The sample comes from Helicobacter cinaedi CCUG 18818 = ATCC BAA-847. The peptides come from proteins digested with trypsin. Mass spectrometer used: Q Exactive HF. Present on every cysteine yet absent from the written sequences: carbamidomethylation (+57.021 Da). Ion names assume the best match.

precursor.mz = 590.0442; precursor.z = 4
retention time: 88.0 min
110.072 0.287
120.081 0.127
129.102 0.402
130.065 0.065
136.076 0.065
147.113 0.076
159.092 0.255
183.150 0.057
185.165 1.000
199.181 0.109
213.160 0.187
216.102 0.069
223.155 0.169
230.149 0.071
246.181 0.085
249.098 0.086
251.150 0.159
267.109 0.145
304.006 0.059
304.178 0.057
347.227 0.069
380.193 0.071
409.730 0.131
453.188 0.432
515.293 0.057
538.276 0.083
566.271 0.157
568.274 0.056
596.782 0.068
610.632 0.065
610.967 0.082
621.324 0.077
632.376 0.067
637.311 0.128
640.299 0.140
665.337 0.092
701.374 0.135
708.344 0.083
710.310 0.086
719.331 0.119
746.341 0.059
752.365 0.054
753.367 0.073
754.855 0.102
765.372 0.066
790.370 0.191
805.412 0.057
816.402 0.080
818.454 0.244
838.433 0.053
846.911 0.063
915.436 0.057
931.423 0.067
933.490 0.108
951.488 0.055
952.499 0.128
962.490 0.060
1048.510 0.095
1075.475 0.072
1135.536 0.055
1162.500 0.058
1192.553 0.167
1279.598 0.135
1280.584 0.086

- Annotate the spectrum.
  246.181: y2, 347.227: y3, 632.376: y5, 818.454: y6, 409.730: y6++, 933.490: y7, 1048.510: y8, 1135.536: y9, 568.274: y9++, 1192.553: y10, 596.782: y10++, 1279.598: y11, 640.299: y11++, 719.331: y13++, 754.855: y14++, 790.370: y15++, 846.911: y16++, 915.436: y17++, 610.632: y17+++, 753.367: y20+++, 213.160: b2, 665.337: b5, 746.341: y14-NH3++, 185.165: a2, 223.155: internal-HI-CO, 230.149: internal-TK, 249.098: internal-EH-H2O, 251.150: internal-HI, 267.109: internal-EH, 380.193: internal-EHI, 453.188: internal-WEH, 515.293: internal-RETK, 566.271: internal-IWEH, 110.072: imm. H, 159.092: imm. W, 610.967: y17+++ M+1

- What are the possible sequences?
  {"VIWEHIAAGTSGSDDWRETKV": 0.99}